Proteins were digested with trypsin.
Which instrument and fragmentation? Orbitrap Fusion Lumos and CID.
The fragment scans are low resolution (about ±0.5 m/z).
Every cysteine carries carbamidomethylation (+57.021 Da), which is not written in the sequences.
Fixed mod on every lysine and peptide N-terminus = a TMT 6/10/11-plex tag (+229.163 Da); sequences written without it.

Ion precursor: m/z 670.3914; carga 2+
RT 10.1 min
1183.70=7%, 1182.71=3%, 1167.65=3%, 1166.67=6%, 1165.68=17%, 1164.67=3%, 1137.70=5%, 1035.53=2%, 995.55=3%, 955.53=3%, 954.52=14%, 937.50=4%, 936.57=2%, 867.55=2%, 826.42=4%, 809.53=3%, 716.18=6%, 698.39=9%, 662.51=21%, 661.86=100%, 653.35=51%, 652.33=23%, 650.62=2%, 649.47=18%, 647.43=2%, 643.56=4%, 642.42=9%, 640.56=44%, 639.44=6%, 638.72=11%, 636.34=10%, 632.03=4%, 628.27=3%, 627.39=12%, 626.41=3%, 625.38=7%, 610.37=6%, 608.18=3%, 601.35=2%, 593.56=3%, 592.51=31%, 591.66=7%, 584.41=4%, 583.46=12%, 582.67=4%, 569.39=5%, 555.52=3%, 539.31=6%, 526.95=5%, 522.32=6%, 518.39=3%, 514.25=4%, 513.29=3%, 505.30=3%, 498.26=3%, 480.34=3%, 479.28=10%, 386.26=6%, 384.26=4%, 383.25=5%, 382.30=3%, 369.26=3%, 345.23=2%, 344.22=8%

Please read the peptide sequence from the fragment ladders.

The precursor at m/z 670.3914 with charge 2+ has a neutral mass of 1338.768 Da.

y ions, from the C-terminus, starting at water plus a proton (19.018):
y(n) 345.23: +326.21 = perhaps Y + Y
y(n) 601.35: +256.12 = perhaps Q + Q
y(n) 698.39: +97.04 = P
y(n) 826.42: +128.03 = Q
y(n) 954.52: +128.10 = Q
Last y ion to MH+: 385.26 = R with the terminal +229.16

b ions, from the N-terminus, starting at a proton (1.007):
b1 386.26: +385.25 = R with the terminal +229.16
b2 514.25: +127.99 = Q
b3 642.42: +128.17 = Q
b5 867.55: +225.13 = a gap (could be P + Q, in either order)
b6 995.55: +128.00 = Q
b8 1165.68: +170.13 = a gap (could be A + V, or G + L/I, in either order)
Difference between MH+ less water and the last b ion: 156.08 = R

From b 867.55, y 601.35 and the neutral mass: 128.12 = Q

The steps fix RQQPQQ[170.13]R, where a mass stands for residues that they leave open.

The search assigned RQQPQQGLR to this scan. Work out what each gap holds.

Gap 170.13 -> GL (170.106)
Calculated mass 1338.768 Da; observed 1338.768 Da.

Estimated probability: 0.99
Peak annotations:
y3 +GLR	345.23
y5 +QQ	601.35
y6 +P	698.39
y7 +Q	826.42
y8 +Q	954.52
b1 +R	386.26
b2 +Q	514.25
b3 +Q	642.42
b5 +PQ	867.55
b6 +Q	995.55
b8 +GL	1165.68
b8^2	583.46
y8-NH3	937.50
b3-NH3	625.38
b7-NH3	1035.53
a8	1137.70
p-H2O^2	661.86
b3-NH3+i	626.41
b3+i	643.56
y8+i	955.53
b8+i	1166.67